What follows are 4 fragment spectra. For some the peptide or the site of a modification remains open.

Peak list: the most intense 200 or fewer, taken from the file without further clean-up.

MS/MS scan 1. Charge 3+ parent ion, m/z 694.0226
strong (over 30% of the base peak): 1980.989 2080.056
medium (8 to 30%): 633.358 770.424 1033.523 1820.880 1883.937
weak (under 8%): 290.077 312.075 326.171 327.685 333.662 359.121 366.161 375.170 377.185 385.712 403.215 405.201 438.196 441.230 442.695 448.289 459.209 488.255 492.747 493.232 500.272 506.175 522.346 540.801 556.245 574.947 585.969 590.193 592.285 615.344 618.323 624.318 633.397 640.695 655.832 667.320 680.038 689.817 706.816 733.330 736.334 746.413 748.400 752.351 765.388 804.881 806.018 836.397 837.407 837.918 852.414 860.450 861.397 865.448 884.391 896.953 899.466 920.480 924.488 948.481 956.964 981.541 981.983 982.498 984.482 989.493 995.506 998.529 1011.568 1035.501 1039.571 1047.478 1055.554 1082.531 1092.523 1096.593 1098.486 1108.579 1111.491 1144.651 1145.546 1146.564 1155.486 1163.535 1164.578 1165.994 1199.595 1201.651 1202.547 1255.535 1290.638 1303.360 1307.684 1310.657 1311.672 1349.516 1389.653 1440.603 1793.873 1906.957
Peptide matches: {"VPEARPN(+0.98)SMVVEHPEFLK": "90%"}
Measured neutral mass: 2079.046 Da
What each peak is: b3 = 326.171, y6 2+ = 385.712, y7-H2O 2+ = 441.230, y9-NH3 2+ = 540.801, y5-H2O = 615.344, y5 = 633.358, b12 2+ = 655.832, b7 = 765.388, y6 = 770.424, b15 2+ = 837.407, b8 = 852.414, y7 = 899.466, y17-H2O 2+ = 981.983, y17-NH3 2+ = 982.498, y8 = 998.529, b10 = 1082.531, b11-NH3 = 1164.578, b12 = 1310.657, b12 M+1 = 1311.672, b16 = 1820.880, y16 = 1883.937, y17 = 1980.989, p = 2080.056

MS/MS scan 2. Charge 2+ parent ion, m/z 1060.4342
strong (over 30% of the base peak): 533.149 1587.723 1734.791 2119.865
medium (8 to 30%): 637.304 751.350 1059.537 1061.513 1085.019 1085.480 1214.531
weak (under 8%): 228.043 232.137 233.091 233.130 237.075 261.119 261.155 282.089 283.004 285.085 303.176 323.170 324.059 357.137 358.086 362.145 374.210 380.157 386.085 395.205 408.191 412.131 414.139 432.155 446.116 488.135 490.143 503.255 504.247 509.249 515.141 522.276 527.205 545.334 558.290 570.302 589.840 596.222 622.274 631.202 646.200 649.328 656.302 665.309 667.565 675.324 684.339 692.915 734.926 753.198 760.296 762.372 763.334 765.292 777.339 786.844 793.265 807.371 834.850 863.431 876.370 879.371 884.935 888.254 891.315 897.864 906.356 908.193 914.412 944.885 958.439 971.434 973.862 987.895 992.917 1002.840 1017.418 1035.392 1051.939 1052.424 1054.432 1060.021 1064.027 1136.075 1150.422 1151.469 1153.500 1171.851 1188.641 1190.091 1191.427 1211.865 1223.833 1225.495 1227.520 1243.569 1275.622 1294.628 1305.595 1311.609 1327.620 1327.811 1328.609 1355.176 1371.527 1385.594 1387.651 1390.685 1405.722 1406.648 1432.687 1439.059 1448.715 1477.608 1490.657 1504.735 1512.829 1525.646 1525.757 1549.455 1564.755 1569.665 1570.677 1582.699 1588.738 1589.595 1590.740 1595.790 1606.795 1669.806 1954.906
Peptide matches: {"C(+119.00)YFPYLENGYNQNYGR": "85%", "other": "15%"}
Measured neutral mass: 2118.854 Da
What each peak is: y2 = 232.137, a2 = 358.086, int. PYL = 374.210, b2 = 386.085, y3 = 395.205, int. YFP = 408.191, int. PYLE = 503.255, y4 = 509.249, b3-H2O = 515.141, b3 = 533.149, y5 = 637.304, y6 = 751.350, b5 = 793.265, b6 = 906.356, y7 = 914.412, y8 = 971.434, b7 = 1035.392, y9 = 1085.480, y10 = 1214.531, y11 = 1327.620, y12 = 1490.657, y13-NH3 = 1570.677, y13 = 1587.723, y13 M+1 = 1588.738, y14 = 1734.791, p = 2119.865

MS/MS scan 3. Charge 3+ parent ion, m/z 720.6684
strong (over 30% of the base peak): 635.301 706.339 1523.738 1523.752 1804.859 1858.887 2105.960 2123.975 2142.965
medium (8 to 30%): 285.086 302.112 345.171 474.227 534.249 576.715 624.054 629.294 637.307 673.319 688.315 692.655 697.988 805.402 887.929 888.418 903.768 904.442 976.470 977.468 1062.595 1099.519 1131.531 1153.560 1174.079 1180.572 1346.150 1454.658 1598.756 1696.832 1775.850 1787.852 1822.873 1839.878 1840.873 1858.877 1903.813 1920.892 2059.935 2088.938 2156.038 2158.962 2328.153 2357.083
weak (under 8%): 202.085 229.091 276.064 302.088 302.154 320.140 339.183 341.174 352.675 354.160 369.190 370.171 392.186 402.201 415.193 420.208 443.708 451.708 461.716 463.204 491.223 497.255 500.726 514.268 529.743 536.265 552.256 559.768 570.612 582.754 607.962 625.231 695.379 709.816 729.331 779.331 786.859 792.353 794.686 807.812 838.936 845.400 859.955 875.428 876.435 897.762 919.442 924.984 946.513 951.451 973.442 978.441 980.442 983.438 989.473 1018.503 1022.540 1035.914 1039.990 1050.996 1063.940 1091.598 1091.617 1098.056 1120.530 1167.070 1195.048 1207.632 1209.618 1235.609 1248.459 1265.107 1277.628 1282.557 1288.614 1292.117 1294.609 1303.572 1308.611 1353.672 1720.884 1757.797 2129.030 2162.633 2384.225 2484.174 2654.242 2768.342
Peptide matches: {"WDPYK(+162.05)QGFGNVATNTDGK": "80%", "other": "20%"}
Measured neutral mass: 2158.983 Da
What each peak is: b2 = 302.112, y4-H2O = 402.201, y4 = 420.208, y9-NH3 2+ = 451.708, y5 = 534.249, y6 = 635.301, y7-H2O = 688.315, y7 = 706.339, y8 = 805.402, y9 = 919.442, y10 = 976.470, y10 M+1 = 977.468, y17-H2O 2+ = 978.441, b6 = 980.442, y12 = 1180.572, y13 = 1308.611, b11 = 1454.658, y14 = 1598.756, y16 = 1858.877

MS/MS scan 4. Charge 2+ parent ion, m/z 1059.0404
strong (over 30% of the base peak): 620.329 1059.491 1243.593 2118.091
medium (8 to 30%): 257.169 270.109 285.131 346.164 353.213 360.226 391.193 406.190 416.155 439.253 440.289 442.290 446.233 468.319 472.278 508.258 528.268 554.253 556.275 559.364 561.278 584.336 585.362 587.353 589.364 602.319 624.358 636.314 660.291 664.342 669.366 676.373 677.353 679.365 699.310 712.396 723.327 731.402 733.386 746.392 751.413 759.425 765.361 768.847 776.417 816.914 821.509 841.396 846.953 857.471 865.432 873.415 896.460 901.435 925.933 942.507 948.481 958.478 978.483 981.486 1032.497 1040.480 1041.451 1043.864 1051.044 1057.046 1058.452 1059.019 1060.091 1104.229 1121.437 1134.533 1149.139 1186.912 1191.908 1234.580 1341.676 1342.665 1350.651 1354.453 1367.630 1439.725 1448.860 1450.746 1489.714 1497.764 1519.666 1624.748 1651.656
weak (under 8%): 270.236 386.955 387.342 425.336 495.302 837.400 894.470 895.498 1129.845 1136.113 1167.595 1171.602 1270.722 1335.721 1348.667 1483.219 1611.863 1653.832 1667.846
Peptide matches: {"LYETLGVVGSTTTQLYTDR": "80%", "other": "20%"}
Measured neutral mass: 2116.066 Da
What each peak is: y3 = 391.193, b3 = 406.190, y4 = 554.253, b5-H2O = 602.319, b5 = 620.329, b6 = 677.353, b7 = 776.417, b8-H2O = 857.471, y7 = 896.460, y12 = 1341.676, b14 = 1450.746, y14 = 1497.764

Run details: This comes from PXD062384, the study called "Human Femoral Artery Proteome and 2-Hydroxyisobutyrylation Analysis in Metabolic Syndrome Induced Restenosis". The analysed material came from Homo sapiens. Protease: trypsin. For these measurements the instrument was timsTOF Pro. Peaks come from MaxQuant's processed lists, in which most multiply charged fragments are given as 1+.